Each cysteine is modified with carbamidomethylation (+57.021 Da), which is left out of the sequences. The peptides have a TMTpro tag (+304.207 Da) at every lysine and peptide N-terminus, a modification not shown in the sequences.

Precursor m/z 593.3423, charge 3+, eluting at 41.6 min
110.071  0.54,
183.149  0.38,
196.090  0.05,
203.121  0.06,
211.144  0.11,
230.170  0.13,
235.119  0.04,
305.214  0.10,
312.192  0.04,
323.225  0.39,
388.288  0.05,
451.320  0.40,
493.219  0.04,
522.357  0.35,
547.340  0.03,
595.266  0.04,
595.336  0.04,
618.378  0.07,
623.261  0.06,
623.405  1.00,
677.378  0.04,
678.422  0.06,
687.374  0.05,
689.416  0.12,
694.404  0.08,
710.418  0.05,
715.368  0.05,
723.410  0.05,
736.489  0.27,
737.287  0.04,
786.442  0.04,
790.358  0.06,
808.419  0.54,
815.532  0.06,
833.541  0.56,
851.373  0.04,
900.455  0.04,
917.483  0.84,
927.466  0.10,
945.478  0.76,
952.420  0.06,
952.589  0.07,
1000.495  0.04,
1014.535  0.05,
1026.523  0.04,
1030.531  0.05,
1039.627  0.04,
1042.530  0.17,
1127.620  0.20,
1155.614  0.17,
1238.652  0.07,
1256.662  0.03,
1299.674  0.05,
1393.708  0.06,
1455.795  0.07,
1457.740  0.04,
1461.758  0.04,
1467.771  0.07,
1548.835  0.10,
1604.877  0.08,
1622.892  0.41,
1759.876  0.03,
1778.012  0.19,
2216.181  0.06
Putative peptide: MVTGDHPITAK
How sure: near certain, 99%
Other candidates: none
Modified residues: only the fixed ones
Molecular formula: C66[13C]14H134N16[15N]4O22S
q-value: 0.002
Residues whose order the peaks leave open: M1-D5
Peak annotations: 451.32 y1+, 522.36 y2+, 623.41 y3+, 736.49 y4+, 833.54 y5+, 808.42 b5+, 945.48 b6+, 1042.53 b7+, 1155.61 b8+, 1256.66 b9+, 815.53 y5-H2O+, 952.59 y6-H2O+, 927.47 b6-H2O+, 1238.65 b9-H2O+, 917.48 a6+, 1014.54 a7+, 1127.62 a8+, 1778.01 parent+, 183.15 internal PI-CO, 211.14 internal PI, 235.12 internal HP, 312.19 internal PIT, 110.07 imm. H, 305.21 tag ion

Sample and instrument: The material is from Rattus norvegicus. Sample conditions: material: hippocampus; time: young adult (8 weeks old at start); tmt mix: ethanol gavage and water gavage rats; fraction: 15. Enzyme: trypsin. The data come from Q Exactive HF.